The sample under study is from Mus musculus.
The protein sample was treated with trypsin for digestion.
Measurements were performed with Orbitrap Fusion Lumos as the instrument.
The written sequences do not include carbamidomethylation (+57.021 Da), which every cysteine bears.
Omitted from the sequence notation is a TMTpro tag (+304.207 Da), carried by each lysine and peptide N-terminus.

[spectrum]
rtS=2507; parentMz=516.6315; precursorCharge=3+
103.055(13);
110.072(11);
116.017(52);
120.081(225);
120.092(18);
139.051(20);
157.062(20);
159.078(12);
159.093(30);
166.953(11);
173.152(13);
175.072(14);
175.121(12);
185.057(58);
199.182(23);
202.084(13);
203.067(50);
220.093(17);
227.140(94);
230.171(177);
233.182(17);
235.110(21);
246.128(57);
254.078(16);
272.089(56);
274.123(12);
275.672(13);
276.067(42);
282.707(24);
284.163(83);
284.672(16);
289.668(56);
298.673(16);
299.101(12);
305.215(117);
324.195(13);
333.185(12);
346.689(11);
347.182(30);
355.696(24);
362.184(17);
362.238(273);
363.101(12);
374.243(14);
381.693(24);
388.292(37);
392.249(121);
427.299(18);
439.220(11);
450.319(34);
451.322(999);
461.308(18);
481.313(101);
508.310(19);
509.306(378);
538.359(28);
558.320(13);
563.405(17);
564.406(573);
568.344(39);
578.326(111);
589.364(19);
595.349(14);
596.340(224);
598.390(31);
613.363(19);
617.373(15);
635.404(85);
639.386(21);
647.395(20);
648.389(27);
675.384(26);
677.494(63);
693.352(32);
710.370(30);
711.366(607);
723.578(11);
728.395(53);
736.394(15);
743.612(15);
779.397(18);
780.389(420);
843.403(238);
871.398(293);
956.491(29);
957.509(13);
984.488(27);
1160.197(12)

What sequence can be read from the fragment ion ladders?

Converting the precursor at m/z 516.6315 (3+) to neutral mass gives 1546.873 Da.

y ladder as read from the C-terminus, with water plus a proton (19.018) as the base:
y1 451.322: +432.304 = K(+304.21)
y2 564.406: +113.084 = L/I
y3 677.494: +113.088 = L/I
The last y ion falls 870.39 short of MH+, which corresponds to an open gap

b series, read from the N-terminus, starting from a proton (1.007):
b1 362.238: +361.231 = G with the terminal +304.21
b2 509.306: +147.068 = F
b3 596.340: +87.034 = S
b4 711.366: +115.026 = D
b5 871.398: +160.032 = C(+57.02)
b6 984.488: +113.090 = L/I
Beyond the last b ion, up to the whole peptide (MH+, less water): 545.38 = tentatively K(+304.21) + L/I, order unknown

GFSDCLLK is the matched peptide, and its calculated mass is 1546.867 Da. The ladders do not distinguish L from I.

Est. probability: 99%
Explained peaks:
m/z 451.322: y1
m/z 564.406: y2
m/z 282.707: y2 2+
m/z 677.494: y3
m/z 362.238: b1
m/z 509.306: b2
m/z 596.340: b3
m/z 711.366: b4
m/z 871.398: b5
m/z 984.488: b6
m/z 578.326: b3-H2O
m/z 693.352: b4-H2O
m/z 481.313: a2
m/z 568.344: a3
m/z 843.403: a5
m/z 956.491: a6
m/z 175.072: int. SD-CO
m/z 185.057: int. SD-H2O
m/z 203.067: int. SD
m/z 235.110: int. FS
m/z 246.128: int. CL-CO
m/z 274.123: int. CL
m/z 276.067: int. DC
m/z 363.101: int. SDC
m/z 120.081: Imm-F
m/z 305.215: intact tag